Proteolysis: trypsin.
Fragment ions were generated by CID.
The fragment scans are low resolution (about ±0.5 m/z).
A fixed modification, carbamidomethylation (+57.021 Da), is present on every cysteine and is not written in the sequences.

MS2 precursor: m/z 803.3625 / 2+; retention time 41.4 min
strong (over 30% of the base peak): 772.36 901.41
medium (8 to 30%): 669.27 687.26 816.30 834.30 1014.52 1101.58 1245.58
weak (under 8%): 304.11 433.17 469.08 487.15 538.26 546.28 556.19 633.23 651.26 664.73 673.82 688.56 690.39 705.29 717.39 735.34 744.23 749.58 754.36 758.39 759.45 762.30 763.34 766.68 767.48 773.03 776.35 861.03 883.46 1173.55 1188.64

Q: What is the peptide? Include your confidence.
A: DGSTGSSLEPELEER
Match confidence: secure, 99%

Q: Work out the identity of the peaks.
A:
mz,ion
304.11,y(2)+
433.17,y(3)+
546.28,y(4)+
772.36,y(6)+
901.41,y(7)+
1014.52,y(8)+
1101.58,y(9)+
1188.64,y(10)+
1245.58,y(11)+
673.82,y(12)++
705.29,b(8)+
834.30,b(9)+
1173.55,b(12)+
754.36,y(6)-H2O+
883.46,y(7)-H2O+
487.15,b(6)-H2O+
687.26,b(8)-H2O+
816.30,b(9)-H2O+